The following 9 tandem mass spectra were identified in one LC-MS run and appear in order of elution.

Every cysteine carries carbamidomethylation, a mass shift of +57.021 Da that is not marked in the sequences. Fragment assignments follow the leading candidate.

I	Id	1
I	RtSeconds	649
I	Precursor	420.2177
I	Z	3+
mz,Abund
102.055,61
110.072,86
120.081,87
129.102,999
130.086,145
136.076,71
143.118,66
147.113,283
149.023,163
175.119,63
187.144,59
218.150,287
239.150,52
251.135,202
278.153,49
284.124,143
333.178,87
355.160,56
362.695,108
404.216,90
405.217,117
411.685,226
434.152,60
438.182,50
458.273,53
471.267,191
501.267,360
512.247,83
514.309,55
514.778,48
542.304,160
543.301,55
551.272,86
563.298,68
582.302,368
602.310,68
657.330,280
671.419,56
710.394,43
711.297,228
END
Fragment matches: b2-NH3(2+) 120.081 | y1-H2O 129.102 | y1-NH3 130.086 | y1 147.113 | y2 218.150 | b2-NH3 239.150 | y5(2+) 251.135 | internal PAD 284.124 | y3 333.178 | internal PADA 355.160 | y4 404.216 | b4 471.267 | y5 501.267 | b10-H2O(2+) 512.247 | a5 514.309 | b5 542.304 | y6 602.310 | b6 657.330
Possible peptides: {"VRTNADTPADAK": "99%"}
Modifications: none
Explained intensity: 62%
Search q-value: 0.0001

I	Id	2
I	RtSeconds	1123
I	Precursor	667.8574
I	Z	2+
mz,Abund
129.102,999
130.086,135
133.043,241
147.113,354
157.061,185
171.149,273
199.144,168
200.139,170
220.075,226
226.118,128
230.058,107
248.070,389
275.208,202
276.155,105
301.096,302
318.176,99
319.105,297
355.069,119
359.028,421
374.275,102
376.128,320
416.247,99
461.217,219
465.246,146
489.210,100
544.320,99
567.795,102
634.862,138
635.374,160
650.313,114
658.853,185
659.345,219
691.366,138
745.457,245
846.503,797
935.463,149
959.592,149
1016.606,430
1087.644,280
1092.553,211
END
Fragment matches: y1-H2O 129.102 | y1-NH3 130.086 | a1 133.043 | y1 147.113 | internal VV-CO 171.149 | internal VV 199.144 | a2 220.075 | b2-H2O 230.058 | b2 248.070 | y2 275.208 | b3-H2O 301.096 | b3 319.105 | y3 374.275 | b4 376.128 | a5 461.217 | b5 489.210 | y11(2+) 544.320 | p-H2O(2+) 658.853 | p-NH3(2+) 659.345 | y7 745.457 | y8 846.503 | y9 959.592 | y10 1016.606 | y11 1087.644
Possible peptides: {"CSAGITGTNVVKK": "99%"}
Modifications: only the fixed ones
Explained intensity: 73%
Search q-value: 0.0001
Species: Homo sapiens

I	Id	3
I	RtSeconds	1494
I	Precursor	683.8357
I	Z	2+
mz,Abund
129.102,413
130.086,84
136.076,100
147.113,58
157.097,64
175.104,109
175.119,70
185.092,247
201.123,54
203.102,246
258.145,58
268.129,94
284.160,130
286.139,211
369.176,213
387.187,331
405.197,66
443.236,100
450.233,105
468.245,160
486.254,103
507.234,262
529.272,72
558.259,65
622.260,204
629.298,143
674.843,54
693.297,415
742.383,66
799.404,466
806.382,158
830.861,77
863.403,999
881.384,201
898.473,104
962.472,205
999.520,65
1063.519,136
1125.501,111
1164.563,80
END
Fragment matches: internal VG-CO 129.102 | internal VG 157.097 | y1 175.119 | b2-H2O 185.092 | internal TV 201.123 | b2 203.102 | internal TVG 258.145 | b3-H2O 286.139 | b4-H2O 387.187 | b4 405.197 | y4-CH4SO 443.236 | b5-H2O 486.254 | y4 507.234 | y5-CH4SO 558.259 | y5 622.260 | y6-CH4SO 629.298 | y6 693.297 | y7-CH4SO 742.383 | y8-CH4SO 799.404 | y7 806.382 | y8 863.403 | y9-CH4SO 898.473 | y9 962.472 | y10-CH4SO 999.520 | y10 1063.519 | y11 1164.563
Possible peptides: {"TTTTVGLADGM[Oxidation]QR": "99%"}
Modifications: oxidation on M11
Explained intensity: 77%
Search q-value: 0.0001

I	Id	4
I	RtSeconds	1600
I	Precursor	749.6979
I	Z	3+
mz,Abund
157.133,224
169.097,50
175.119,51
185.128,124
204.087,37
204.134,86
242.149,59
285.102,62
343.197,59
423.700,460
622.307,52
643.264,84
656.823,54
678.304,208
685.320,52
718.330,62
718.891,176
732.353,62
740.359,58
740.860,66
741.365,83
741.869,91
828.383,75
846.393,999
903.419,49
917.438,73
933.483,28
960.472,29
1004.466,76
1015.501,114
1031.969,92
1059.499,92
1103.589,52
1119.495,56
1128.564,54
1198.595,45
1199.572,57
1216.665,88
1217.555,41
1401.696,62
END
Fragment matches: a2 157.133 | internal AP 169.097 | b2 185.128 | y2 204.134 | b3 242.149 | b4 343.197 | y9(2+) 423.700 | b13(2+) 622.307 | b14-H2O(2+) 656.823 | y7 678.304 | b16-H2O(2+) 740.860 | b16-NH3(2+) 741.365 | b16-NH3(2+) isotope 741.869 | y9-H2O 828.383 | y9 846.393 | y10 917.438 | y11 1004.466 | b11 1015.501 | y22(2+) 1031.969 | y12 1119.495 | b15 1401.696
Possible peptides: {"ALGTGVDKSGEIDSAPAGTNSDGK": "90%"}
Modifications: none
Explained intensity: 73%
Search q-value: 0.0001

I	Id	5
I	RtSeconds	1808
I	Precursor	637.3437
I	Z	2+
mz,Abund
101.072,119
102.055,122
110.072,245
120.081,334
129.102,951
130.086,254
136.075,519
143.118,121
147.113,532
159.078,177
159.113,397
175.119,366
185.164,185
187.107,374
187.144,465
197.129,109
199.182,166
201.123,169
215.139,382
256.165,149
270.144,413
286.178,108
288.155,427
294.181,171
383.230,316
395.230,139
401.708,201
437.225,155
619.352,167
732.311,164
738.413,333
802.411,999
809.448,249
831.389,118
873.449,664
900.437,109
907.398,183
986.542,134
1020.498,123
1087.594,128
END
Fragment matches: y1-H2O 129.102 | y1-NH3 130.086 | y1 147.113 | a2 159.113 | b2 187.107 | internal TI-CO 187.144 | internal TI-H2O 197.129 | internal VT 201.123 | internal TI 215.139 | b3-H2O 270.144 | y3-NH3 286.178 | b3 288.155 | b4-H2O 383.230 | y8(2+) 401.708 | y9(2+) 437.225 | y8-CH4SO 738.413 | y8 802.411 | y9-CH4SO 809.448 | y9 873.449 | y10 986.542
Possible peptides: {"SVTIAPTM[Oxidation]GPGVK": "90%"}
Modifications: oxidation on M8
Explained intensity: 67%
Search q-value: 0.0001

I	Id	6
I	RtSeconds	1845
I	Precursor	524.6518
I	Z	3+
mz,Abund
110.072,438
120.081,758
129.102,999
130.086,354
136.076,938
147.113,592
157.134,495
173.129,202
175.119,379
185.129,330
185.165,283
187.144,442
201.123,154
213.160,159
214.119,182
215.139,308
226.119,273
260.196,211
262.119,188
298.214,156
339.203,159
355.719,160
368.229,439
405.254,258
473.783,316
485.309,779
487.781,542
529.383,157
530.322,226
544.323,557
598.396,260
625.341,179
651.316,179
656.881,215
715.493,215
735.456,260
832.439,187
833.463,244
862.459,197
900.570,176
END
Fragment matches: H immonium 110.072 | y1-H2O 129.102 | y1-NH3 130.086 | y1 147.113 | y2 260.196 | internal IPQ 339.203 | y6(2+) 368.229 | y4 485.309 | b8(2+) 487.781 | b9(2+) 544.323 | y5 598.396 | b5 625.341 | b11(2+) 656.881 | y6 735.456
Possible peptides: {"NRKPELVHIPQLK": "99%"}
Modifications: none
Explained intensity: 44%
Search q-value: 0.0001

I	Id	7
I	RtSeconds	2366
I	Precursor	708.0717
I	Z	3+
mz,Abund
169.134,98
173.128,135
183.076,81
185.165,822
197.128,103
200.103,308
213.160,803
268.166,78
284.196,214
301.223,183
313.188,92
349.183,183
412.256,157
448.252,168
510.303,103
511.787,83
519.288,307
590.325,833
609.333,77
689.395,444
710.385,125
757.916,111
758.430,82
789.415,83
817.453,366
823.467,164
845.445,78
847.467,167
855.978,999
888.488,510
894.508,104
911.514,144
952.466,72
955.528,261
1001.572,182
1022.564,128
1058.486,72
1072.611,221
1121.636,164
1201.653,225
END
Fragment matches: internal PV-CO 169.134 | a2 185.165 | internal PV 197.128 | internal AQ 200.103 | b2 213.160 | internal PVA 268.166 | b3 284.196 | internal IAQ 313.188 | y3 349.183 | b4 412.256 | y4 448.252 | internal PVANK 510.303 | y5 519.288 | y6 590.325 | y7 689.395 | y15(2+) 757.916 | b15-NH3(2+) 758.430 | y8 817.453 | y17-NH3(2+) 847.467 | y17(2+) 855.978 | y9 888.488 | y19(2+) 955.528 | y10 1001.572 | y11 1072.611 | b11 1121.636 | y12 1201.653
Possible peptides: {"VIAQPVANKEAIAQVAAVSSR": "99%"}
Modifications: none
Explained intensity: 84%
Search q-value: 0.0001

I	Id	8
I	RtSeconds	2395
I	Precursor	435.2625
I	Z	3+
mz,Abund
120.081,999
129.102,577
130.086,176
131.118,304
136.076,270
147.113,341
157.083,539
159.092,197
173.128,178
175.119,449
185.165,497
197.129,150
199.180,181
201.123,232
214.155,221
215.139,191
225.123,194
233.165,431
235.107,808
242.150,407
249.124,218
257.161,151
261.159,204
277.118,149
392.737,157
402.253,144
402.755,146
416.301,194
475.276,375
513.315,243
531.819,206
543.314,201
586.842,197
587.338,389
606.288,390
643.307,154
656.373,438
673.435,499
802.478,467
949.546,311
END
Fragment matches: F immonium 120.081 | internal TV-CO 173.128 | y1 175.119 | internal TV 201.123 | a2 214.155 | b2-NH3 225.123 | internal IF-CO 233.165 | b2 242.150 | internal FE-CO 249.124 | internal IF 261.159 | internal FE 277.118 | y7-H2O(2+) 392.737 | y3 416.301 | y8(2+) 475.276 | y9(2+) 531.819 | y10-H2O(2+) 586.842 | y10-NH3(2+) 587.338 | y6 673.435 | y7 802.478 | y8 949.546
Possible peptides: {"IQIFEGTVLKR": "99%"}
Modifications: none
Explained intensity: 52%
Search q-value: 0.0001

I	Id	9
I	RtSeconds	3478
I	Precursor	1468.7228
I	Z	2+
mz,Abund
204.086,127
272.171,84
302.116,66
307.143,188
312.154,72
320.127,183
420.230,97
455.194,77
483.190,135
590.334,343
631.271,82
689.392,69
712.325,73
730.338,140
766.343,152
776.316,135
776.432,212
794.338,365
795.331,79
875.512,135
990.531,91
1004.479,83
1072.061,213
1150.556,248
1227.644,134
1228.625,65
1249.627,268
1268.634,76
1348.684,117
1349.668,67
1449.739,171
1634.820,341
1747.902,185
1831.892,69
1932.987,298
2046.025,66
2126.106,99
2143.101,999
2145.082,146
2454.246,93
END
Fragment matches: b3-H2O 302.116 | y2 307.143 | internal PDV 312.154 | b3 320.127 | y3 420.230 | a4 455.194 | b4 483.190 | y5 590.334 | b6-CH4SO 631.271 | y6 689.392 | b7-CH4SO 730.338 | a7 766.343 | b7-H2O 776.316 | y7 776.432 | b7 794.338 | y8 875.512 | y9 990.531 | b9 1004.479 | y20(2+) 1072.061 | y10 1150.556 | y23(2+) 1227.644 | y11 1249.627 | y12 1348.684 | y13 1449.739 | y15 1634.820 | y16 1747.902 | y18 1932.987 | y20-NH3 2126.106 | y20 2143.101 | y23 2454.246
Possible peptides: {"ATM[Oxidation]YPDVPIGQLGQTVVCDVSVGLICK": "90%"}
Modifications: oxidation on M3
Explained intensity: 87%
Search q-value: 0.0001
Species: Homo sapiens

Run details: Proteins were proteolysed with trypsin.